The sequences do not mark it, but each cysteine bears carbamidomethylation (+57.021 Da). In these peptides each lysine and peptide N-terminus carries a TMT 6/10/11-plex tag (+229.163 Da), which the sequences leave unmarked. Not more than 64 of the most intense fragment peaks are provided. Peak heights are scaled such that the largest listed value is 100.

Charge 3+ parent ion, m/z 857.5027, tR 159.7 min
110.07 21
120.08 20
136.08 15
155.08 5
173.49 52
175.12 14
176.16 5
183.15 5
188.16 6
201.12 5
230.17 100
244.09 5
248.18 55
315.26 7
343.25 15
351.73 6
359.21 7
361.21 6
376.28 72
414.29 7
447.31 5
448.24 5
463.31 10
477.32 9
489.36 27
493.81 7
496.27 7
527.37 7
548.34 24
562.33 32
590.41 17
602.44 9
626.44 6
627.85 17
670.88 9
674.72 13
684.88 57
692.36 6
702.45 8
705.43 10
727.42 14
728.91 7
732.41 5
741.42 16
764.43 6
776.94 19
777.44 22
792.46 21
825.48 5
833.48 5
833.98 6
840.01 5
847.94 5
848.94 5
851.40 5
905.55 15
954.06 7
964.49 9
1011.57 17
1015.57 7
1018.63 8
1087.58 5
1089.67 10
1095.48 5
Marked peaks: 376.28 = y(1), 477.32 = y(2), 590.41 = y(3), 705.43 = y(4), 792.46 = y(5), 905.55 = y(6), 1018.63 = y(7), 1089.67 = y(8), 702.45 = b(2), 351.73 = b(2)^2, 493.81 = b(6)^2, 562.33 = b(7)^2, 627.85 = b(8)^2, 684.88 = b(9)^2, 741.42 = b(10)^2, 776.94 = b(11)^2, 833.48 = b(12)^2, 732.41 = b(10)-18^2, 110.07 = Imm-H, 230.17 = cleaved tag, 777.44 = b(11)^2 isotope, 833.98 = b(12)^2 isotope
Peptide matches: {"KN[+0.9840]GGLGHMNIALLSDLTK": "secure, 99%"}
Modifications: deamidation on N2; Molecular formula: C105[13C]12H199N26[15N]3O32S; Calculated mass: 2569.4870 Da; Explained intensity: 51%; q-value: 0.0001; Neutral mass: 2569.486 Da

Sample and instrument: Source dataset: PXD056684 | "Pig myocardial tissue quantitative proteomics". In terms of species, the sample is from Sus scrofa domesticus. Recorded for this sample: strain: Large White; material: myocardial tissue. The proteins were cleaved with trypsin. Instrument: Orbitrap Fusion, HCD.